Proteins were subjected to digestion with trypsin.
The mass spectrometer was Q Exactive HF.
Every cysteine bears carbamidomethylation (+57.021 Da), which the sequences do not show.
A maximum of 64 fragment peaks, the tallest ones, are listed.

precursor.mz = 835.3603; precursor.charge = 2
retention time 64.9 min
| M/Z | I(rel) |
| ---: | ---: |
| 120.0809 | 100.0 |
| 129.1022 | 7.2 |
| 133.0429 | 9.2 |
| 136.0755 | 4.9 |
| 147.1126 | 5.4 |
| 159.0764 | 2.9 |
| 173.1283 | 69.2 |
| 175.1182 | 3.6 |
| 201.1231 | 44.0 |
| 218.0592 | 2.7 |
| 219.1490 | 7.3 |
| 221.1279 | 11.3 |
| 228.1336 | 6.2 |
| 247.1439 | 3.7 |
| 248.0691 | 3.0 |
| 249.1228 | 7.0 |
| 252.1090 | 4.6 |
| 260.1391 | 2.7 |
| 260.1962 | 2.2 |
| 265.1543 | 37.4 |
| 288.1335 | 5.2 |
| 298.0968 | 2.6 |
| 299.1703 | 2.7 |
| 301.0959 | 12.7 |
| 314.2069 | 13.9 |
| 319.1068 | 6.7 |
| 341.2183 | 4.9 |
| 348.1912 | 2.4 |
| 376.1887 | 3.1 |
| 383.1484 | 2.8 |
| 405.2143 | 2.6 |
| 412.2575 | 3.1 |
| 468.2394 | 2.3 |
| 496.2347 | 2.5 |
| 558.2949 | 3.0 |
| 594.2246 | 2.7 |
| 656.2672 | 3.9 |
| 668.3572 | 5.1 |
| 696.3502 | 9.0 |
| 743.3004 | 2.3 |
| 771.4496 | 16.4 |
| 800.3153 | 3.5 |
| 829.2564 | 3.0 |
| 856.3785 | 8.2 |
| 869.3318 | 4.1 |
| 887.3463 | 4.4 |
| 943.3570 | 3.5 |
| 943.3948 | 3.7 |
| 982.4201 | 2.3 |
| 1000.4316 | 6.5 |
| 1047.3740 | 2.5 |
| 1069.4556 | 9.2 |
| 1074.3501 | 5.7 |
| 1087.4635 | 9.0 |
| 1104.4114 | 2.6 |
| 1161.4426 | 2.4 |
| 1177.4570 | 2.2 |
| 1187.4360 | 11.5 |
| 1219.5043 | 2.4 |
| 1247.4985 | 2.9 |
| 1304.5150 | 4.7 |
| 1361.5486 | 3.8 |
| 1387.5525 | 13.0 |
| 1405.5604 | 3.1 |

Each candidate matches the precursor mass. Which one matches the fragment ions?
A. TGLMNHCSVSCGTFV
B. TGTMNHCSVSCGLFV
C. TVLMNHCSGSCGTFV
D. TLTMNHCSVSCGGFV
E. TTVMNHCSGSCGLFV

C
b and y ion matches: 8 for A, 3 for B, 10 for C, 2 for D and 2 for E.

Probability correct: 0.99
Assignments:
265.1543  y2+
201.1231  b2+
314.2069  b3+
696.3502  b6+
856.3785  b7+
1000.4316  b9+
1087.4635  b10+
1247.4985  b11+
1304.5150  b12+
1405.5604  b13+
247.1439  y2-H2O+
348.1912  y3-H2O+
405.2143  y4-H2O+
982.4201  b9-H2O+
1069.4556  b10-H2O+
1387.5525  b13-H2O+
173.1283  a2+
668.3572  a6+
1219.5043  a11+
159.0764  internal GT
218.0592  internal CG
221.1279  internal TF-CO
248.0691  internal CS
249.1228  internal TF
252.1090  internal NH
298.0968  internal HC
301.0959  internal CGT-H2O
319.1068  internal CGT
383.1484  internal MNH
496.2347  internal LMNH
120.0809  Imm-F
133.0429  Imm-C(cam)